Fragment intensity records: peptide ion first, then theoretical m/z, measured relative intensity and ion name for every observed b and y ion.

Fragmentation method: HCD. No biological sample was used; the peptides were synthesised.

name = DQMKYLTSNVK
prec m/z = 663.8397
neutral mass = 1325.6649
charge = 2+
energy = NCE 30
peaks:
147.1128  23 y1
244.0928  100 b2
246.1812  12 y2
360.2242  7 y3
375.1333  15 b3
447.2562  15 y4
476.7767  8 y8(2+)
503.2282  5 b4
541.2527  3 b9(2+)
542.2970  18 y9(2+)
548.3038  28 y5
590.7870  3 b10(2+)
606.3263  22 y10(2+)
661.3879  38 y6
666.2916  16 b5
779.3756  9 b6
824.4512  86 y7
880.4233  4 b7
952.5462  42 y8
967.4553  4 b8
1081.4983  11 b9
1083.5867  31 y9
1180.5667  5 b10

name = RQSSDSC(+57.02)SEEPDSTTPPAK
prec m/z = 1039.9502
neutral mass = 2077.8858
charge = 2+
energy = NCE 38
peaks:
147.1128  5 y1
218.1499  5 y2
285.1670  3 b2
315.2027  30 y3
412.2554  100 y4
513.3031  6 y5
574.2579  20 b5
661.2900  2 b6
701.3828  4 y7
821.3206  5 b7
908.3527  4 b8
913.4625  3 y9
1037.3953  11 b9
1166.4379  26 b10
1378.5176  11 b12
1667.6449  3 b15

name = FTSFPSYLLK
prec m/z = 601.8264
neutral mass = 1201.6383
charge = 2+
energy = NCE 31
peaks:
147.1128  5 y1
249.1234  30 b2
260.1969  6 y2
336.1554  3 b3
360.7182  16 y6(2+)
373.2809  9 y3
434.2524  5 y7(2+)
536.3442  6 y4
623.3763  6 y5
720.4291  100 y6
867.4974  23 y7
954.5295  81 y8
1055.5771  19 y9

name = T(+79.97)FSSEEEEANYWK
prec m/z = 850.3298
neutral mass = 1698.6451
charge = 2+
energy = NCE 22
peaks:
147.1128  42 y1
329.0897  70 b2
333.1921  59 y2
610.2984  46 y4
681.3355  33 y5
810.3781  49 y6
939.4207  67 y7
1068.4633  62 y8
1197.5059  26 y9
1284.5378  65 y10
1371.5699  100 y11